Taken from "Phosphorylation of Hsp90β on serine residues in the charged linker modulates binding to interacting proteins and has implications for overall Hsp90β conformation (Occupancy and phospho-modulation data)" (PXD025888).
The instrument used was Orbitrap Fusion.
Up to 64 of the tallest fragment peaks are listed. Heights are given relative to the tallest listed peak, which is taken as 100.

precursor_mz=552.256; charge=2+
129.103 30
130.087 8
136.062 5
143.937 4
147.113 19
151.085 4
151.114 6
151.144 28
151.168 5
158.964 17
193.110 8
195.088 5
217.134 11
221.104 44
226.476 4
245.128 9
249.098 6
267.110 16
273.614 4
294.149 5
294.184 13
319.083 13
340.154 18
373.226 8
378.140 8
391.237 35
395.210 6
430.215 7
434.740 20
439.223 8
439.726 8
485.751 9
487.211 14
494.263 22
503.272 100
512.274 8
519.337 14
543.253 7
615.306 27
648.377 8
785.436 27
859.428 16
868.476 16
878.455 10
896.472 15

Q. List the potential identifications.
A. HT(+79.97)HEKPFK (99%)

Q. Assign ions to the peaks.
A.
| m/z | ion |
|---|---|
| 147.11 | y_1 |
| 294.18 | y_2 |
| 391.24 | y_3 |
| 519.34 | y_4 |
| 648.38 | y_5 |
| 785.44 | y_6 |
| 319.08 | b_2 |
| 129.10 | y_1-18 |
| 130.09 | y_1-17 |
| 373.23 | y_3-18 |
| 868.48 | y_7-98 |
| 434.74 | y_7-98^2+ |
| 221.10 | b_2-98 |
| 487.21 | b_4-98 |
| 615.31 | b_5-98 |
| 859.43 | b_7-98 |
| 430.22 | b_7-98^2+ |
| 503.27 | prec-98^2+ |
| 543.25 | prec-18^2+ |
| 217.13 | PF-28 internal |
| 245.13 | PF internal |
| 249.10 | HE-18 internal |
| 267.11 | HE internal |
| 395.21 | HEK internal |

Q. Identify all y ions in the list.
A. y1, y2, y3, y4, y5 and y6.

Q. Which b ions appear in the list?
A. b2.

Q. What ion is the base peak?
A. Ion prec-98^2+ is the peak at m/z 503.272: the whole peptide after loss of phosphoric acid.

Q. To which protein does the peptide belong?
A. Zinc finger protein 236 (ZNF236, Q9UL36), residues 504 to 511; number of other genes with the same peptide: 2.